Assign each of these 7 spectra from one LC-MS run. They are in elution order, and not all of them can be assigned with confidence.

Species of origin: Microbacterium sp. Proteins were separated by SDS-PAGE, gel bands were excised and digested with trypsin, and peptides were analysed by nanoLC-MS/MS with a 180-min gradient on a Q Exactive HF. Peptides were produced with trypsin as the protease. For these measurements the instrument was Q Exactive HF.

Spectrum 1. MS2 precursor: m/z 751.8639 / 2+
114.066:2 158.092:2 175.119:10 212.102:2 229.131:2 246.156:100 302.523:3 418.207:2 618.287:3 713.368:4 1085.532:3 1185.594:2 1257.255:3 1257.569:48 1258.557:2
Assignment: ASAEADAIRAEGDAR (prob. 90%)
Formula: C59H99N21O25
Bonds covered: 4 of 14
Precursor neutral mass: 1501.713 Da
Ions assigned: 158.092 y1-NH3, 175.119 y1, 212.102 b3-H2O, 229.131 y2-NH3, 246.156 y2, 418.207 y4, 618.287 y6, 1085.532 b11, 1257.569 b13

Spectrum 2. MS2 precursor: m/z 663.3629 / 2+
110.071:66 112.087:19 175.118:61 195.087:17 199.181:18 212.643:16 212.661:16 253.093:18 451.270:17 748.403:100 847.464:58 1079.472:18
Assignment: LLDHVNTSLASR (prob. 90%)
Formula: C56H96N18O19
Bonds covered: 3 of 11
Precursor neutral mass: 1324.711 Da
Ions assigned: 110.071 immonium H, 112.087 immonium R-NH3, 175.118 y1, 199.181 a2, 253.093 DH internal, 748.403 y7, 847.464 y8

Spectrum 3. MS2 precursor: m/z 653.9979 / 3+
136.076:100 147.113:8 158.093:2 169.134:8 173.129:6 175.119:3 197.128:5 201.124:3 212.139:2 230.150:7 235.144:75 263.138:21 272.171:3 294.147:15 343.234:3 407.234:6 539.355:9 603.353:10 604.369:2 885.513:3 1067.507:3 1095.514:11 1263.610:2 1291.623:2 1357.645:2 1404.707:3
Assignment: YVMNDVDRHGGIPVIM[Oxidation]K (prob. 45%); alternatively YVMNDVDRHGGIPVLM[Oxidation]K (prob. 45%)
The I/L forms fit the peaks equally well.
Precursor neutral mass: 1958.972 Da
Ions assigned for the first candidate: 136.076 immonium Y, 147.113 y1, 169.134 PV-CO internal, 197.128 PV internal, 230.150 y2-CH4SO, 235.144 a2, 263.138 b2, 294.147 y2, 343.234 y3-CH4SO, 407.234 y3, 539.355 y5-CH4SO, 603.353 y5, 1357.645 b12

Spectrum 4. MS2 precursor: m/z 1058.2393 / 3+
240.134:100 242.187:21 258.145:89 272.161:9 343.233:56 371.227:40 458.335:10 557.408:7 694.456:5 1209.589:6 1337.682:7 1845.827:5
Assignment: VSALKPAVDQALADRGDGEQQTVEHVLVVK (prob. 60%)
Precursor neutral mass: 3171.696 Da
Ions assigned: 240.134 b3-H2O, 242.187 LK internal, 258.145 b3, 272.161 SAL internal, 343.233 a4, 371.227 b4, 458.335 y4, 557.408 y5, 694.456 y6, 1337.682 y25²⁺

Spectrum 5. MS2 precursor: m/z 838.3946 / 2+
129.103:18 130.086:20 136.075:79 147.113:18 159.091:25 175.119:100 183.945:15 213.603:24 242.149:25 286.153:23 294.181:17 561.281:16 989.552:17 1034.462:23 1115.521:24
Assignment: ERENLSWAEWAER (prob. 90%)
Formula: C73H106N22O24
Bonds covered: 4 of 12
Precursor neutral mass: 1674.775 Da
Ions assigned: 159.091 immonium W, 175.119 y1, 286.153 b2, 561.281 y4, 1034.462 y8, 1115.521 b9

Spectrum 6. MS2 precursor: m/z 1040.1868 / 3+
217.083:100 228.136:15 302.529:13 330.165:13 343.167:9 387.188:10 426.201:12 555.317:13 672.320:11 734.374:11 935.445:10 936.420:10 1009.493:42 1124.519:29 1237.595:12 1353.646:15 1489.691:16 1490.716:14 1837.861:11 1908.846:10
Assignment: SELGGLDVLVLNAGYQHDIDGFASLETER (prob. 90%)
Formula: C136H212N36O48
Bonds covered: 10 of 28
Precursor neutral mass: 3117.539 Da
Ions assigned: 217.083 b2, 228.136 LN internal, 330.165 b3, 387.188 b4, 426.201 b5-H2O, 672.320 b7, 734.374 y6, 935.445 y8-NH3, 1009.493 y9, 1124.519 y10, 1237.595 y11, 1489.691 y13, 1908.846 y17

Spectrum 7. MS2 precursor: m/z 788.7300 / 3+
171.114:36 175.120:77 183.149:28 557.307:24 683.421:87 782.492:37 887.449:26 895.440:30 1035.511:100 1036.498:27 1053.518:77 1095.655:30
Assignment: RADTLTFTEYLSAYEDLVTR (prob. 90%)
Formula: C105H162N26O36
Bonds covered: 5 of 19
Precursor neutral mass: 2363.168 Da
Ions assigned: 175.120 y1, 557.307 b5, 895.440 y7, 1035.511 b9, 1036.498 y9-NH3, 1053.518 y9